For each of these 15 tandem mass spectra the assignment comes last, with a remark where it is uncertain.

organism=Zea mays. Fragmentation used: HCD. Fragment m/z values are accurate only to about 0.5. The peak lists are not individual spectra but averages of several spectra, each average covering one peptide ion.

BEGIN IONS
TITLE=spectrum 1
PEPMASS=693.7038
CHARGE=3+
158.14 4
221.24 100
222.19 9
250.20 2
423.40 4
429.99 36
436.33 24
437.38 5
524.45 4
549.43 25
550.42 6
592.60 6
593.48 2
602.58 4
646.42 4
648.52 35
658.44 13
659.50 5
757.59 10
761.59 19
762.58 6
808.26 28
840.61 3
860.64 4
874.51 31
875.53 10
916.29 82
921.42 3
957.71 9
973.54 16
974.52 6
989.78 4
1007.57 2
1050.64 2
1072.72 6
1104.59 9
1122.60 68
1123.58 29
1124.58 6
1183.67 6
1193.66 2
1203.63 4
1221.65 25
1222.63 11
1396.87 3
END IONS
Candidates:
* TFTDTGRDIDVPLVITTSK, 99%
Formula: C91H151N23O32
Peak assignments:
436.33	y4
549.43	y5
648.52	y6
761.59	y7
429.99	y8 2+
957.71	y9
1072.72	y10
808.26	y15 2+
916.29	y17 2+
989.78	y18 2+
1007.57	b9
1122.60	b10
1221.65	b11
840.61	y8-H2O
1104.59	b10-H2O
1203.63	b11-H2O
602.58	b11-H2O 2+
221.24	a2
437.38	y4 13C
550.42	y5 13C
762.58	y7 13C
1123.58	b10 13C
1222.63	b11 13C

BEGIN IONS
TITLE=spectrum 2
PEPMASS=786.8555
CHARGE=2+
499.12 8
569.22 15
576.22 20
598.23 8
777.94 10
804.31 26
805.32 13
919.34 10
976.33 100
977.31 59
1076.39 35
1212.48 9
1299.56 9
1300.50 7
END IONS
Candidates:
* SWSHVGDLDDSAAGR, 90%
Formula: C65H97N21O25
Peak assignments:
576.22	y6
804.31	y8
919.34	y9
976.33	y10
1212.48	y12
1299.56	y13
499.12	b9 2+
569.22	a5
598.23	y12-H2O 2+ or y12-NH3 2+
777.94	p-H2O 2+
805.32	y8 13C
977.31	y10 13C
1300.50	y13 13C

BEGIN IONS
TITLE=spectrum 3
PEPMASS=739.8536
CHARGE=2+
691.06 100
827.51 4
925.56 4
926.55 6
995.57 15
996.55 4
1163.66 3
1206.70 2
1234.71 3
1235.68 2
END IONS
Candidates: no reliable match

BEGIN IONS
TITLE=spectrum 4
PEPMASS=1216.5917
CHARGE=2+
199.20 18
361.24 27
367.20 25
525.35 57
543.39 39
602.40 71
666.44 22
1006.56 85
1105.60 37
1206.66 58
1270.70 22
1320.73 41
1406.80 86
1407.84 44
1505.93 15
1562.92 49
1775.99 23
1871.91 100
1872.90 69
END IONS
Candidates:
* TATESAPPDGVSLTVAMSDQLWR, 90%
Formula: C104H166N28O37S
Peak assignments:
361.24	y2
602.40	y4
1006.56	y8
1105.60	y9
1206.66	y10
1406.80	y12
1505.93	y13
1562.92	y14
1871.91	y17
543.39	b6-H2O
1407.84	y12 13C
1872.90	y17 13C

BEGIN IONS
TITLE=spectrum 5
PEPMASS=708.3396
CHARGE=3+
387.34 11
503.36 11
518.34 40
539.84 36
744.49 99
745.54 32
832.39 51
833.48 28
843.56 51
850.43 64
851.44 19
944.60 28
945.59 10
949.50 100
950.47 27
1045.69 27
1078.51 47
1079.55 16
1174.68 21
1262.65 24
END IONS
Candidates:
* RGC(cam)C(cam)GTGTVETTVLLC(cam)NPK, 90%
Formula: C85H147N27O30S3
Peak assignments:
518.34	y4
744.49	y6
843.56	y7
944.60	y8
1045.69	y9
1174.68	y10
850.43	b8
949.50	b9
1078.51	b10
539.84	b10 2+
832.39	b8-H2O
1262.65	b12-H2O
745.54	y6 13C
833.48	b8-H2O 13C
851.44	b8 13C
945.59	y8 13C
950.47	b9 13C
1079.55	b10 13C

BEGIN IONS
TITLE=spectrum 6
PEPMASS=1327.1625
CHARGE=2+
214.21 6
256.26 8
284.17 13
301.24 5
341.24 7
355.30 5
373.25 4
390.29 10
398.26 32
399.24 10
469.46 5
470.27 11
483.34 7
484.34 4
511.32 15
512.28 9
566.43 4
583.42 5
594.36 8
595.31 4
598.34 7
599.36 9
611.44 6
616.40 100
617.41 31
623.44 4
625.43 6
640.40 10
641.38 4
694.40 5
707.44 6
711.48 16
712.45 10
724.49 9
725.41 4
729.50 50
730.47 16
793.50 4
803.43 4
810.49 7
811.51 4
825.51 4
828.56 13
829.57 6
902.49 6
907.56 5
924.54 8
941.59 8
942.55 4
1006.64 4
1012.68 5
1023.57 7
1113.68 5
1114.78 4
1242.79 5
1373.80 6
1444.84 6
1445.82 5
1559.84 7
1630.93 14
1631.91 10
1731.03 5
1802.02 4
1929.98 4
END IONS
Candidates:
* VNPWNIEAVADAMETALVLPENEK, 99%
Formula: C117H185N29O39S
Peak assignments:
390.29	y3
616.40	y5
729.50	y6
828.56	y7
941.59	y8
1012.68	y9
1113.68	y10
1242.79	y11
1373.80	y12
1444.84	y13
1559.84	y14
1630.93	y15
1929.98	y18
214.21	b2
611.44	b5
724.49	b6
924.54	b8
1023.57	b9
373.25	y3-NH3
598.34	y5-H2O
599.36	y5-NH3
711.48	y6-H2O
810.49	y7-H2O
594.36	b5-NH3
707.44	b6-NH3
907.56	b8-NH3
1006.64	b9-NH3
469.46	a4
583.42	a5
825.51	a7
595.31	b5-NH3 13C
617.41	y5 13C
725.41	b6 13C
730.47	y6 13C
829.57	y7 13C
942.55	y8 13C
1114.78	y10 13C
1445.82	y13 13C
1631.91	y15 13C

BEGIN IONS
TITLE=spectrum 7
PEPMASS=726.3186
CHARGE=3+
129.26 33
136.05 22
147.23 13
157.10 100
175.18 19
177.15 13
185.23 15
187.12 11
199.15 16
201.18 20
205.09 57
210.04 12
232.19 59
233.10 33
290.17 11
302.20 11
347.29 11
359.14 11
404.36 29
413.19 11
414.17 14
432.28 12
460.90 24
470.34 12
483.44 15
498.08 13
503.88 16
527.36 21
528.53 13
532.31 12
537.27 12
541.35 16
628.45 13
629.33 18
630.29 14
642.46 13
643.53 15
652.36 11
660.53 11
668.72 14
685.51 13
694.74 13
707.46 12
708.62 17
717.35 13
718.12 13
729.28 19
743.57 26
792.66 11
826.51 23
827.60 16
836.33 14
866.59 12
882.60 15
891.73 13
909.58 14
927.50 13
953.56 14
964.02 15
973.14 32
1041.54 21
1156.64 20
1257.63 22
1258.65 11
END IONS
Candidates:
* TMGSESVDLTDNTTPSHGN(deam)GR, 99%
Formula: C85H137N27O38S
Peak assignments:
175.18	y1
232.19	y2
347.29	y3
404.36	y4
541.35	y5
628.45	y6
826.51	y8
927.50	y9
1041.54	y10
1156.64	y11
1257.63	y12
629.33	y12 2+
743.57	y14 2+
836.33	y16 2+
973.14	y19 2+
290.17	b3
157.10	y1-H2O
718.12	b14-H2O 2+
205.09	a2
827.60	y8 13C
1258.65	y12 13C

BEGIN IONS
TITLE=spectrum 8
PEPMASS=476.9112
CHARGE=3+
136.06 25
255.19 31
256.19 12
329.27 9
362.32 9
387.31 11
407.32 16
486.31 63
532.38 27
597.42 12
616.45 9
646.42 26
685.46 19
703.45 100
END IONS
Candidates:
* RVGGDLQGDGTTPR, 60%
Peak assignments:
646.42	y6
703.45	y7
255.19	y2-NH3
685.46	y7-H2O
407.32	y8-H2O 2+

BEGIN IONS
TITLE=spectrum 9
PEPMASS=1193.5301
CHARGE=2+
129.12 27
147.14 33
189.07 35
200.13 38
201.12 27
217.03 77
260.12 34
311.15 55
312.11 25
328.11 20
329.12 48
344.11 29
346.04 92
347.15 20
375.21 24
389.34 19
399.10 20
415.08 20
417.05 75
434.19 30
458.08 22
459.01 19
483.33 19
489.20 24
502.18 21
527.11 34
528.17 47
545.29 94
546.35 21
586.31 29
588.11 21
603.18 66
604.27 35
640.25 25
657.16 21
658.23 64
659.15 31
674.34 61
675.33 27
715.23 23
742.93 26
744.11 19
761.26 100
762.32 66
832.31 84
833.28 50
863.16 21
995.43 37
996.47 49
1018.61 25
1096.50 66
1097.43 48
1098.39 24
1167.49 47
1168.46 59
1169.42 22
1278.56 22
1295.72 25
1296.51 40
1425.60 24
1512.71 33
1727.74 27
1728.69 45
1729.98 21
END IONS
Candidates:
* SEEAQITDSEQ(deam)ATYASANNDLK, 70%
* SEEAQITDSEQATYASAN(deam)NDLK, 25%
Peak assignments (best match):
147.14	y1
260.12	y2
375.21	y3
489.20	y4
603.18	y5
674.34	y6
761.26	y7
832.31	y8
995.43	y9
1096.50	y10
1167.49	y11
1296.51	y12
1425.60	y13
1512.71	y14
1728.69	y16
217.03	b2
346.04	b3
417.05	b4
545.29	b5
658.23	b6
129.12	y1-H2O
586.31	y5-NH3
657.16	y6-NH3
1278.56	y12-H2O
328.11	b3-H2O
399.10	b4-H2O
527.11	b5-H2O
528.17	b5-NH3
640.25	b6-H2O
189.07	a2
546.35	b5 13C
659.15	b6 13C
675.33	y6 13C
833.28	y8 13C
1097.43	y10 13C

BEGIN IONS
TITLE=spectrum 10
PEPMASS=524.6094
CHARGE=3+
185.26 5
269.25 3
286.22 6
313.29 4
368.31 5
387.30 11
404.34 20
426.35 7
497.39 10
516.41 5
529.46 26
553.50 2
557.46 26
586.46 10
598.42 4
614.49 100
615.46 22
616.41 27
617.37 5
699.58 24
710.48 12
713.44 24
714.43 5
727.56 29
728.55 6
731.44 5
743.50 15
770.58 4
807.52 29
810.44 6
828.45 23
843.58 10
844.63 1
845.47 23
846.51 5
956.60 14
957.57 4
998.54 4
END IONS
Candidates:
* RLSSIGLDNTEPNR, 90%
Formula: C64H110N22O24
Peak assignments:
616.41	y5
845.47	y7
557.46	b5
614.49	b6
727.56	b7
956.60	b9
368.31	y3-H2O
497.39	y4-H2O
598.42	y5-H2O
713.44	y6-NH3
828.45	y7-NH3
998.54	y9-NH3
426.35	b4-H2O
710.48	b7-NH3
586.46	a6
529.46	b10 2+ or a5
699.58	b13 2+ or y13-H2O 2+
615.46	b6 13C
617.37	y5 13C
714.43	y6-NH3 13C
728.55	b7 13C
846.51	y7 13C
957.57	b9 13C

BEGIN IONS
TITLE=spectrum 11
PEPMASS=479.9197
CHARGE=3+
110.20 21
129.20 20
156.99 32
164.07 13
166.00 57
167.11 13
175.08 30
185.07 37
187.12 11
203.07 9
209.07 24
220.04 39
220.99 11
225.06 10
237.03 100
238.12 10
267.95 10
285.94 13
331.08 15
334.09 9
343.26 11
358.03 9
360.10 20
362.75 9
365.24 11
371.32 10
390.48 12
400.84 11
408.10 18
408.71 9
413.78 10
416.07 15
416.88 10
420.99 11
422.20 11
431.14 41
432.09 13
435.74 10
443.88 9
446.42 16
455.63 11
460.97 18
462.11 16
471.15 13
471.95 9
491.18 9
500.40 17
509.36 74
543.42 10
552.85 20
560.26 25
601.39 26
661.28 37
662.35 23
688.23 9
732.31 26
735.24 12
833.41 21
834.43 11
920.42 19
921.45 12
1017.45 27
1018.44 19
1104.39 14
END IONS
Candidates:
* VHPSPSTATEAGKR, 99%
Formula: C60H100N20O21
Peak assignments:
175.08	y1
360.10	y3
431.14	y4
560.26	y5
661.28	y6
331.08	y6 2+
732.31	y7
833.41	y8
920.42	y9
460.97	y9 2+
1017.45	y10
509.36	y10 2+
552.85	y11 2+
601.39	y12 2+
237.03	b2
334.09	b3
156.99	y1-H2O
688.23	b7-H2O
209.07	a2
432.09	y4 13C
834.43	y8 13C
921.45	y9 13C
1018.44	y10 13C

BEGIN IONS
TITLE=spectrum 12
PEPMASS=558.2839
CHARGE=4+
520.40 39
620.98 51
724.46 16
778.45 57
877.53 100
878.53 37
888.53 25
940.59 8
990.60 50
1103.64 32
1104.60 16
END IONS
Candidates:
* SEDERIPLYHIVEETFPR, 90%
Formula: C100H152N26O32
Peak assignments:
520.40	y4
778.45	y6
877.53	y7
990.60	y8
940.59	b8
1103.64	b9
620.98	b10 2+
878.53	y7 13C
1104.60	b9 13C

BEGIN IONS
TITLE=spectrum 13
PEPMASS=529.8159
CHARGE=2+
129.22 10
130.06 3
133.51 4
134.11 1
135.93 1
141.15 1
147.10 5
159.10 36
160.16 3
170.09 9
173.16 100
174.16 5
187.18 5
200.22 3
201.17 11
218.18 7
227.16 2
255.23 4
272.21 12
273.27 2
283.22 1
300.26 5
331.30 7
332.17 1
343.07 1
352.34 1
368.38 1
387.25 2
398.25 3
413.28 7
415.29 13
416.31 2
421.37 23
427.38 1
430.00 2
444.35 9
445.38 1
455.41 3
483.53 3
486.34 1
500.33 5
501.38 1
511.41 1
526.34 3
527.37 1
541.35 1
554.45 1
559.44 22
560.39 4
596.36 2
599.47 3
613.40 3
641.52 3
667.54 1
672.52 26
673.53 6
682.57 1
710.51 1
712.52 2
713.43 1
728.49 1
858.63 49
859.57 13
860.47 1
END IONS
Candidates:
* SIWIDLLAK, 99%
Formula: C51H83N11O13
Peak assignments:
147.10	y1
218.18	y2
331.30	y3
444.35	y4
559.44	y5
672.52	y6
858.63	y7
201.17	b2
500.33	b4
129.22	y1-H2O
200.22	y2-H2O
173.16	a2
159.10	immonium W
445.38	y4 13C
501.38	b4 13C
560.39	y5 13C
673.53	y6 13C
859.57	y7 13C

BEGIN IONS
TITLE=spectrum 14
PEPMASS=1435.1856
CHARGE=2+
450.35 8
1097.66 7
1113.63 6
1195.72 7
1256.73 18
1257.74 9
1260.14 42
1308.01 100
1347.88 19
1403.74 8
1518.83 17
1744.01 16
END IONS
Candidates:
* SAPPPPAYDDDILGGFGSALPQAQAEER, 60%
Peak assignments:
1256.73	y12
1403.74	y13
1744.01	y17
1308.01	y25 2+
450.35	b5
1257.74	y12 13C

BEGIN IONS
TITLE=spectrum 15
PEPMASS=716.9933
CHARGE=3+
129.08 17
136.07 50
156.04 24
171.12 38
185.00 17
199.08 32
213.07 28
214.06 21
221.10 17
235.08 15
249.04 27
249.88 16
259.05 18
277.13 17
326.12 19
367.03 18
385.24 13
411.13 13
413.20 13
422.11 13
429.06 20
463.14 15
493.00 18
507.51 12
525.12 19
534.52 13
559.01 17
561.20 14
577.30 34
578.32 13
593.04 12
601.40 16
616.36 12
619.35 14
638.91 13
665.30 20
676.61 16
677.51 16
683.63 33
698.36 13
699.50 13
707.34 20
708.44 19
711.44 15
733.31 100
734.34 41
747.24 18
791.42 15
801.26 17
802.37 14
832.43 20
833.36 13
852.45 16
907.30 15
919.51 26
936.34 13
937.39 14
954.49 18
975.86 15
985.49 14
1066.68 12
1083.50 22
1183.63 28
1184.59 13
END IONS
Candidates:
* TPTFTADGYEM(ox)SVGVNHLGH, 99%
Formula: C93H137N25O32S
Peak assignments:
156.04	y1
213.07	y2
326.12	y3
463.14	y4
577.30	y5
733.31	y7
832.43	y8
919.51	y9
801.26	y15 2+
975.86	y18 2+
683.63	y19 3+
199.08	b2
619.35	b6
791.42	b8
954.49	b9
1083.50	b10
171.12	a2
136.07	immonium Y
578.32	y5 13C
833.36	y8 13C